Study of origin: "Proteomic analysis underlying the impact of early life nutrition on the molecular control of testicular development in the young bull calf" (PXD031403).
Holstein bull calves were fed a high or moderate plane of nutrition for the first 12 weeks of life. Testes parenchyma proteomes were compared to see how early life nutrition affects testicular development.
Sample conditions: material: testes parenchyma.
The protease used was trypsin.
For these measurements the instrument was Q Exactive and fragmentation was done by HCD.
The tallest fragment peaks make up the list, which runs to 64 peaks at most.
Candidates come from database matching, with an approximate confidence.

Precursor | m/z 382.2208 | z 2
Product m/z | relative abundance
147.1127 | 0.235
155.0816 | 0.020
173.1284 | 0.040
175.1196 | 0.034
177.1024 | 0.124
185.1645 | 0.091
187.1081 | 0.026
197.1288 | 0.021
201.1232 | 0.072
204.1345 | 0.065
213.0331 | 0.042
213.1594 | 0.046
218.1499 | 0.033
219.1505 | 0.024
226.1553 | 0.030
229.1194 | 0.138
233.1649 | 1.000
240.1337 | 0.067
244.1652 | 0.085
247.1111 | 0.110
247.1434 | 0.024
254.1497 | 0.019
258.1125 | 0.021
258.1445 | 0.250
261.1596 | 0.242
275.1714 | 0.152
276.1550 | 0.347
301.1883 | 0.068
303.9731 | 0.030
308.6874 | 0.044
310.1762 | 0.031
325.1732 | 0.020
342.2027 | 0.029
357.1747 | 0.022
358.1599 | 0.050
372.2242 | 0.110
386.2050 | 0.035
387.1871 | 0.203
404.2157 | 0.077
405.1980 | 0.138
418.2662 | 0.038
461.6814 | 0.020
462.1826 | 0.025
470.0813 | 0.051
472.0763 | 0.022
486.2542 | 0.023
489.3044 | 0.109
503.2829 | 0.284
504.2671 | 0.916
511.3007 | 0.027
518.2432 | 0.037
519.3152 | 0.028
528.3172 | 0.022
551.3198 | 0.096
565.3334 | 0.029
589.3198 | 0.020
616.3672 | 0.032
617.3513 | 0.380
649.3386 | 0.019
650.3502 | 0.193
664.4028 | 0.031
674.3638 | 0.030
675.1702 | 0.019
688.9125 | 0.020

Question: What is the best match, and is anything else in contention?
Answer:
#1 LFVEAGK	99%

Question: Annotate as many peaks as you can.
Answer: {"147.1127": "y1", "204.1345": "y2", "275.1714": "y3", "404.2157": "y4", "503.2829": "y5", "650.3502": "y6", "261.1596": "b2", "187.1081": "y2-NH3", "258.1445": "y3-NH3", "386.2050": "y4-H2O", "387.1871": "y4-NH3", "486.2542": "y5-NH3", "233.1649": "a2", "201.1232": "internal VE-CO", "219.1505": "internal FV-CO", "229.1194": "internal VE", "247.1434": "internal FV", "357.1747": "internal VEAG"}

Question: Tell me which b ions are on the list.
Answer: b2.